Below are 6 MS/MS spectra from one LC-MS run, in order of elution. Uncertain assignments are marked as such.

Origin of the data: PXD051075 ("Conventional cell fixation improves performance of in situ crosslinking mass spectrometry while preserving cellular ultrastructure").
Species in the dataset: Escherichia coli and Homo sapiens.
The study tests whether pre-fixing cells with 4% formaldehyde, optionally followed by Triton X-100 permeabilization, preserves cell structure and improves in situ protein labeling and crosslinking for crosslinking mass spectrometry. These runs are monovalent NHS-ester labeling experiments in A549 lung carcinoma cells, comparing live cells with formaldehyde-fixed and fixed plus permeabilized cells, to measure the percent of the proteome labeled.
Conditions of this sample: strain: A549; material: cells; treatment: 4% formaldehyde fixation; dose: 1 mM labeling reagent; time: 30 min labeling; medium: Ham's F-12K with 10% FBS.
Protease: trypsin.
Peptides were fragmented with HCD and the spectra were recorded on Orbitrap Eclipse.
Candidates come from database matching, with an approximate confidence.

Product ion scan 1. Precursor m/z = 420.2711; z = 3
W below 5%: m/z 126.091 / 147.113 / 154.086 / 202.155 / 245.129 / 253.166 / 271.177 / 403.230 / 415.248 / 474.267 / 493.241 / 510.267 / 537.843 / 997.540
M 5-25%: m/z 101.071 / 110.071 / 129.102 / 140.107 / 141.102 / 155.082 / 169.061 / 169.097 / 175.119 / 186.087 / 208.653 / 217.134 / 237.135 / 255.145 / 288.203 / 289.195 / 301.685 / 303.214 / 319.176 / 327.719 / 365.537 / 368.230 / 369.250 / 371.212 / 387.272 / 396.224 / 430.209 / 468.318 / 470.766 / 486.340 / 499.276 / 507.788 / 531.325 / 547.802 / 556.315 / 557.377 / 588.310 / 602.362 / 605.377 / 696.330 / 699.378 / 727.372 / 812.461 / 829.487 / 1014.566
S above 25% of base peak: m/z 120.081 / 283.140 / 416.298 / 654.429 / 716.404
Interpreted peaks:
| m/z | ion |
|---|---|
| 175.119 | y1 |
| 288.203 | y2 |
| 387.272 | y3 |
| 486.340 | y4 |
| 557.377 | y5 |
| 654.429 | y6 |
| 327.719 | y6^2+ |
| 537.843 | y9^2+ |
| 369.250 | b2 |
| 468.318 | b3 |
| 605.377 | b4 |
| 271.177 | y2-NH3 |
| 110.071 | imm H |
Suggested sequence: K(+56.03)K(+56.03)VHPAVVIR
Confidence: 80%
Alternatives: (+56.03)-KK(+56.03)VHPAVVIR (prob. 5%)
Too few site-determining ions to place the modification firmly.

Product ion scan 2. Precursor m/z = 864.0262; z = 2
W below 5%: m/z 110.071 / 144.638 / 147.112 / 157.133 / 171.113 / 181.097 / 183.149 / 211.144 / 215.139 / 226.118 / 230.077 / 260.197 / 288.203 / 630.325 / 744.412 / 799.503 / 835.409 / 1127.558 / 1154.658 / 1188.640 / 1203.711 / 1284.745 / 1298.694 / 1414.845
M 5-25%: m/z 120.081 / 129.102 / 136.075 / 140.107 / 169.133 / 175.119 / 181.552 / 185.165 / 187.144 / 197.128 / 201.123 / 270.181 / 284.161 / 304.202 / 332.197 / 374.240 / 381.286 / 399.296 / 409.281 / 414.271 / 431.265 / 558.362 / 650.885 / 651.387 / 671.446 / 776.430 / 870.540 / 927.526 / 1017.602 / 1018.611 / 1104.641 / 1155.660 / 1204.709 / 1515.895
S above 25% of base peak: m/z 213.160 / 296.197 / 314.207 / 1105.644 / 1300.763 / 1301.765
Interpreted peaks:
| m/z | ion |
|---|---|
| 147.112 | y1 |
| 260.197 | y2 |
| 374.240 | y3 |
| 558.362 | y4 |
| 671.446 | y5 |
| 799.503 | y6 |
| 870.540 | y7 |
| 1017.602 | y8 |
| 1104.641 | y9 |
| 1203.711 | y10 |
| 1300.763 | y11 |
| 650.885 | y11^2+ |
| 213.160 | b2 |
| 314.207 | b3 |
| 129.102 | y1-H2O |
| 296.197 | b3-H2O |
| 409.281 | b4-H2O |
| 185.165 | a2 |
| 284.161 | int PVS |
| 630.325 | int PVSFAQ |
| 120.081 | imm F |
Suggested sequence: LVTLPVSFAQLK(+56.03)NLK
Confidence: 90%

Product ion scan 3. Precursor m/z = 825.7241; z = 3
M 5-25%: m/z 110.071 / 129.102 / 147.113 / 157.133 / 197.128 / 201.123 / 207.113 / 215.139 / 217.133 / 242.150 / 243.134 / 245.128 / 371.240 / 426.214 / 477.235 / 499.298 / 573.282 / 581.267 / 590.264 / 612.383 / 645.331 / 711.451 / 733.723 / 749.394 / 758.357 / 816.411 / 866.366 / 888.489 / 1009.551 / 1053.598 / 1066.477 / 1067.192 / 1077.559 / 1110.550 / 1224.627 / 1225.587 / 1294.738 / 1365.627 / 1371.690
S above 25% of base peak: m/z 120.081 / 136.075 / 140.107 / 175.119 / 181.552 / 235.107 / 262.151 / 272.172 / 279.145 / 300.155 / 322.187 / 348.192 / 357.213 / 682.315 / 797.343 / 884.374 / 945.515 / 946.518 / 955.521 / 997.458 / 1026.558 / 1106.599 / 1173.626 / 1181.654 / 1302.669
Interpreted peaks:
| m/z | ion |
|---|---|
| 175.119 | y1 |
| 322.187 | y2 |
| 581.267 | y5 |
| 682.315 | y6 |
| 797.343 | y7 |
| 884.374 | y8 |
| 997.458 | y9 |
| 1110.550 | y10 |
| 1066.477 | b8 |
| 1365.627 | b10 |
| 866.366 | y8-H2O |
| 590.264 | b4-H2O |
| 120.081 | imm F |
| 136.075 | imm Y |
Suggested sequence: EMYK(+56.03)TDLEK(+56.03)DIISDTSGDFR
Confidence: 80%
Alternatives: other (prob. 20%)

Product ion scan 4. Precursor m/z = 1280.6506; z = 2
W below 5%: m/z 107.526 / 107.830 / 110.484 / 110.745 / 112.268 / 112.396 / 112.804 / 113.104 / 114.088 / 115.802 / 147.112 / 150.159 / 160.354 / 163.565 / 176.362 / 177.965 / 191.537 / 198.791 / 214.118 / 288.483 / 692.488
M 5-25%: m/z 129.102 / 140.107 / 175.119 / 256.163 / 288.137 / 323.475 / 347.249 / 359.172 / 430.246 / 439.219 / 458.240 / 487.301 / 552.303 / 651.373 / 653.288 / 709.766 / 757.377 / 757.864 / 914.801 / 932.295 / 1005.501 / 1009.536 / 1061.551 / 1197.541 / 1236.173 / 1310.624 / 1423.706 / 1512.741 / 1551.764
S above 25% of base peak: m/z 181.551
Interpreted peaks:
| m/z | ion |
|---|---|
| 147.112 | y1 |
| 439.219 | y3 |
| 552.303 | y4 |
| 651.373 | y5 |
| 1009.536 | y8 |
| 288.137 | b3 |
| 1197.541 | b10 |
| 1310.624 | b11 |
| 1423.706 | b12 |
| 1551.764 | b13 |
| 1061.551 | b18^2+ |
| 129.102 | y1-H2O |
| 256.163 | int GVV |
| 359.172 | int PFN |
| 458.240 | int PFNV |
Suggested sequence: MGVVEC(+57.02)AK(+56.03)HELLQPFNVLYEK
Confidence: 30%
Alternatives: other (prob. 70%)

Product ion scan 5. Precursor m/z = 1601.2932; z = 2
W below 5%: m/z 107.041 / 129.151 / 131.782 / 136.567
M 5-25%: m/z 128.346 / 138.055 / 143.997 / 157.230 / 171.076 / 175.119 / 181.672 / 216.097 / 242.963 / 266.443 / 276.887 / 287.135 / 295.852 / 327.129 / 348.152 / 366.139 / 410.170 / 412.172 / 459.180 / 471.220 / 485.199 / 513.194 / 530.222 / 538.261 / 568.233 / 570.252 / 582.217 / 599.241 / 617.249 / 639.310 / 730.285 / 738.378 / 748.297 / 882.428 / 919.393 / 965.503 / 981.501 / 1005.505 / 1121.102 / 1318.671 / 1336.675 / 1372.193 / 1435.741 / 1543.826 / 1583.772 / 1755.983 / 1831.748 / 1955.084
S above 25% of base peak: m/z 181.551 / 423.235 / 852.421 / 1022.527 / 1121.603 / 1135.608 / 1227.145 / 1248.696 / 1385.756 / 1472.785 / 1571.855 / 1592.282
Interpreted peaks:
| m/z | ion |
|---|---|
| 175.119 | y1 |
| 423.235 | y3 |
| 538.261 | y4 |
| 639.310 | y5 |
| 738.378 | y6 |
| 852.421 | y7 |
| 965.503 | y8 |
| 1022.527 | y9 |
| 1135.608 | y10 |
| 1248.696 | y11 |
| 1385.756 | y12 |
| 1472.785 | y13 |
| 1571.855 | y14 |
| 1755.983 | y15 |
| 1955.084 | y17 |
| 1121.102 | y20^2+ |
| 1227.145 | y22^2+ |
| 1435.741 | y26^2+ |
| 216.097 | b2 |
| 459.180 | b4 |
| 530.222 | b5 |
| 617.249 | b6 |
| 748.297 | b7 |
| 1005.505 | y9-NH3 |
| 513.194 | b5-NH3 |
| 599.241 | b6-H2O |
| 730.285 | b7-H2O |
| 1592.282 | prec-NH3^2+ |
| 287.135 | int QAS |
| 327.129 | int PDN |
| 570.252 | int PDNTAA |
| 1121.603 | y20^2+ isotope |
Suggested sequence: NTDQASMPDNTAAQK(+56.03)VSHLLGINVTDFTR selected as M+1
Confidence: 90%

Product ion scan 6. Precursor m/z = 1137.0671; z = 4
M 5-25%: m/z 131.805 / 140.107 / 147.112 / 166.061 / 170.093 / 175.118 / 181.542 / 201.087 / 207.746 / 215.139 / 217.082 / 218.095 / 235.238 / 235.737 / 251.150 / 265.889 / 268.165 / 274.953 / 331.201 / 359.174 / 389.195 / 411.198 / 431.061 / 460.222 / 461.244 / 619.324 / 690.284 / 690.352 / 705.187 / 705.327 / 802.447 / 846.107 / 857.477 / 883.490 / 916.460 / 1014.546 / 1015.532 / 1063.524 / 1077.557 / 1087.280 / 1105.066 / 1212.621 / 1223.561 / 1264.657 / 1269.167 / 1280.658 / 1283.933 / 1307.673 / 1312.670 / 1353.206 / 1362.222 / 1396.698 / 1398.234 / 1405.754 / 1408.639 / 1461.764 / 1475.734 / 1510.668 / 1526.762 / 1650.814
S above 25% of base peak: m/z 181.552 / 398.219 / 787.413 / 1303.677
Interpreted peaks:
| m/z | ion |
|---|---|
| 147.112 | y1 |
| 619.324 | y5 |
| 690.352 | y6 |
| 787.413 | y7 |
| 916.460 | y8 |
| 1063.524 | y9 |
| 1223.561 | y10 |
| 1408.639 | y12 |
| 251.150 | b2 |
| 398.219 | b3 |
| 1014.546 | b9 |
| 1015.532 | b18^2+ |
| 1212.621 | b21^2+ |
| 1269.167 | b22^2+ |
| 1312.670 | b23^2+ |
| 1362.222 | b24^2+ |
| 331.201 | b6-H2O^2+ |
| 1303.677 | b23-H2O^2+ |
| 1353.206 | b24-H2O^2+ |
| 268.165 | int APV |
| 359.174 | int QMV |
| 411.198 | int PANQ |
Suggested sequence: IHFPLATYAPVISAEK(+57.02)AYHEQLSVAEITNAC(+57.02)FEPANQMVK
Confidence: 30%
Alternatives: other (prob. 70%)